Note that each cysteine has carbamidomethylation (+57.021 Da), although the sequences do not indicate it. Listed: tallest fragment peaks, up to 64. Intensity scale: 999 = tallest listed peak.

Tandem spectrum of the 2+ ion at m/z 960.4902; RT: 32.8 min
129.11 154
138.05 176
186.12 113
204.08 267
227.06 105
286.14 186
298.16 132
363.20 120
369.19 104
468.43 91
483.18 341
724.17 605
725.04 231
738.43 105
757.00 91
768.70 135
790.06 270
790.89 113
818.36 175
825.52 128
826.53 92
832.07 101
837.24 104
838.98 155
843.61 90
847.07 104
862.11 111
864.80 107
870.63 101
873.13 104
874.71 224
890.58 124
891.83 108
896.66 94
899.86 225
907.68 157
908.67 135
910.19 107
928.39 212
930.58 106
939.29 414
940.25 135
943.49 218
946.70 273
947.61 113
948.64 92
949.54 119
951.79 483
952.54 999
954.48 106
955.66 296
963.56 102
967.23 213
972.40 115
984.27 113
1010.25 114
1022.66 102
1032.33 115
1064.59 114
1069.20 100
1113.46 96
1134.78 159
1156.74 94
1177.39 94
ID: (carb)-NQVTATKADGSTQVIDTK [0.25]
Fragment ions:
129.11 154 y1-H2O
138.05 176 none
186.12 113 none
204.08 267 none
227.06 105 none
286.14 186 b2
298.16 132 none
363.20 120 y3
369.19 104 none
468.43 91 none
483.18 341 none
724.17 605 none
725.04 231 none
738.43 105 none
757.00 91 none
768.70 135 none
790.06 270 none
790.89 113 none
818.36 175 none
825.52 128 none
826.53 92 none
832.07 101 none
837.24 104 none
838.98 155 none
843.61 90 none
847.07 104 none
862.11 111 none
864.80 107 none
870.63 101 none
873.13 104 none
874.71 224 none
890.58 124 none
891.83 108 none
896.66 94 none
899.86 225 none
907.68 157 none
908.67 135 none
910.19 107 none
928.39 212 none
930.58 106 none
939.29 414 none
940.25 135 none
943.49 218 none
946.70 273 none
947.61 113 none
948.64 92 none
949.54 119 none
951.79 483 prec-H2O²⁺
952.54 999 none
954.48 106 b9-H2O
955.66 296 none
963.56 102 none
967.23 213 none
972.40 115 b9
984.27 113 none
1010.25 114 none
1022.66 102 none
1032.33 115 none
1064.59 114 none
1069.20 100 none
1113.46 96 none
1134.78 159 none
1156.74 94 none
1177.39 94 none

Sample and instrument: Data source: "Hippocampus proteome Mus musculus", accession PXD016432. Organism: Mus musculus. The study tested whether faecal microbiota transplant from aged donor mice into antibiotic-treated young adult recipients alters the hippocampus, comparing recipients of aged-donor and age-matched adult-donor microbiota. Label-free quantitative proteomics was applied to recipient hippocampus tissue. Peptides were generated by digestion with trypsin. Peptides were fragmented with HCD and the spectra were recorded on Orbitrap Fusion ETD. Fragment masses are of low resolution, good to about 0.5 m/z.